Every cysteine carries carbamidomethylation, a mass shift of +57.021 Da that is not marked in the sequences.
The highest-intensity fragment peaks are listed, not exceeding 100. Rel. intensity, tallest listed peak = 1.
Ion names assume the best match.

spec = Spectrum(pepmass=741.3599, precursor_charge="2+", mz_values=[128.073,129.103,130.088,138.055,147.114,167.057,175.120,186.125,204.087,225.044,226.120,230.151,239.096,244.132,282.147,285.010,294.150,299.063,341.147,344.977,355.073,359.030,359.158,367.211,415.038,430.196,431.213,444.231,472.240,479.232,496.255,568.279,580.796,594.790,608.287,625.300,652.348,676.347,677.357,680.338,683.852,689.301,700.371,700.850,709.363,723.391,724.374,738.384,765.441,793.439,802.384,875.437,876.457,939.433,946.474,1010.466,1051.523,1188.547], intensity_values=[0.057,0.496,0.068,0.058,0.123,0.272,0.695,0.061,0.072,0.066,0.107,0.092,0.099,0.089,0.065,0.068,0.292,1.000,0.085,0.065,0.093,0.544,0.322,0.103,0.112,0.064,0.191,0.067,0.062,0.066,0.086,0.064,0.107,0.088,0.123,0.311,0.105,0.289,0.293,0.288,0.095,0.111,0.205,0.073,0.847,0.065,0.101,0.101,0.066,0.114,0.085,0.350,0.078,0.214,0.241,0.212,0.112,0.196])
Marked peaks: {"147.11": "y1 +K", "294.15": "y2 +M[Oxidation]", "431.21": "y3 +H", "689.30": "y5 +EE", "802.38": "y6 +I", "939.43": "y7 +H", "1010.47": "y8 +A", "683.85": "y11++ +KDL", "244.13": "b2 +DK", "359.16": "b3 +D", "472.24": "b4 +L", "680.34": "b6 +AH", "793.44": "b7 +I", "1051.52": "b9 +EE", "1188.55": "b10 +H", "594.79": "b10++", "129.10": "y1-H2O", "130.09": "y1-NH3", "230.15": "y2-CH4SO", "367.21": "y3-CH4SO", "496.26": "y4-CH4SO", "625.30": "y5-CH4SO", "738.38": "y6-CH4SO", "875.44": "y7-CH4SO", "226.12": "b2-H2O", "341.15": "b3-H2O", "652.35": "a6", "709.36": "p-CH4SO++"}
Suggested sequence: DKDLAHIEEHM[Oxidation]K - confident, 99%
Mods: oxidation on M11; Elemental formula: C62H100N18O22S; Monoisotopic mass: 1480.6980 Da; Neutral mass: 1480.705 Da; Residues the ladder does not order: none

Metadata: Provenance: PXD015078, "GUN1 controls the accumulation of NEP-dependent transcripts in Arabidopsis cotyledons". Sample origin: Arabidopsis thaliana. Sample details: strain: Col-0; genotype: wild type; material: seedlings (cotyledons); treatment: lincomycin; time: 6 days after sowing; extract: soluble protein fraction. The protease used was trypsin. MS instrument: Q Exactive.